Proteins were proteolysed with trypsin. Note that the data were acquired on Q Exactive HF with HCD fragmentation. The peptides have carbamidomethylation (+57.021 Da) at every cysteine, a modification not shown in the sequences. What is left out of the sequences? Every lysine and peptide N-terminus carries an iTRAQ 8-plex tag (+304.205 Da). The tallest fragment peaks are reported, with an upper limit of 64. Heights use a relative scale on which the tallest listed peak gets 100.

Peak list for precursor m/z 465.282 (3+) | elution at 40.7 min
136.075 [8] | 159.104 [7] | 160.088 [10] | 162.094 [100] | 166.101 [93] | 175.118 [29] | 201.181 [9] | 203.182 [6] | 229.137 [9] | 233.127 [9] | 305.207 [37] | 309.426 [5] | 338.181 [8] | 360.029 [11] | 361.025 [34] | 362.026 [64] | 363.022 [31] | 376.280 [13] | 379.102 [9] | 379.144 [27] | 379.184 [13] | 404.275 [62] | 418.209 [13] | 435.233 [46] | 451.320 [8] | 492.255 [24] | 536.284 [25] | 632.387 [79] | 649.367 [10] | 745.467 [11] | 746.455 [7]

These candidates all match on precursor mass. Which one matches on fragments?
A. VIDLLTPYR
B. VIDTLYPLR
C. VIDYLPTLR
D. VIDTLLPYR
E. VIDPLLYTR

(A)
Matched ions (b and y): 8 for A, 3 for B, 3 for C, 5 for D and 3 for E.

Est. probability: 99%
Explained peaks: 175.118 y1 | 338.181 y2 | 435.233 y3 | 536.284 y4 | 649.367 y5 | 404.275 b1 | 632.387 b3 | 745.467 b4 | 418.209 y3-NH3 | 376.280 a1 | 136.075 immonium Y